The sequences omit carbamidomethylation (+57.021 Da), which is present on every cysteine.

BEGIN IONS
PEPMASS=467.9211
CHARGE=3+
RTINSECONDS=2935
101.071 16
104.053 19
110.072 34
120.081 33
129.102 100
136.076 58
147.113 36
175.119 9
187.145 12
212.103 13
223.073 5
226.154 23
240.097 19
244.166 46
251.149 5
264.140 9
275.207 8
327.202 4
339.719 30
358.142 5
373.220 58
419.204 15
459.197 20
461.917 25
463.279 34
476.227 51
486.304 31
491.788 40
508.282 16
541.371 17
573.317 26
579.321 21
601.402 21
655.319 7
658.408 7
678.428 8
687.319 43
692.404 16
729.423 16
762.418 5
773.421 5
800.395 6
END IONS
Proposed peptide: QQYGPVDKLPTR, high, 99%
Modified residues: none | Calculated mass: 1400.7412 Da | Precursor mass error: +0.2 ppm | Bond coverage: 7 of 11 | Source protein: Pyruvate carboxylase 1 (pyc-1, O17732) | Protein positions: 1021-1032 | Organism: Caenorhabditis elegans | Measured neutral mass: 1400.741 Da | Stretches of unproven order: P5-V6, D7-K8, P10-T11
Interpreted peaks:
101.07	a1
136.08	Y immonium
175.12	y1
240.10	b2-NH3
373.22	y3
459.20	b4-H2O
461.92	precursor-H2O+++
463.28	y8++
486.30	y4
491.79	y9++
573.32	y10++
655.32	b6-H2O
729.42	y6
Probably mixed in: RFDGPNIINVKK, 3+, precursor 467.61. Ions: y1 147.11, y2 275.21, b3 419.20, b4 476.23, y5 601.40, b6 687.32

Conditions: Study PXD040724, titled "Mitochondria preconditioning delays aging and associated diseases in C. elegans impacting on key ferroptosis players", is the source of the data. Source species: Caenorhabditis elegans. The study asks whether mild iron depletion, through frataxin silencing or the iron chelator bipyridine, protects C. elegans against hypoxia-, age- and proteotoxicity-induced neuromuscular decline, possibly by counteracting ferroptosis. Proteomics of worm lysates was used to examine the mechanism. Experimental condition: material: whole worms; extract: tryptic digest of worm lysate. Protease used: trypsin. Measured on Q Exactive.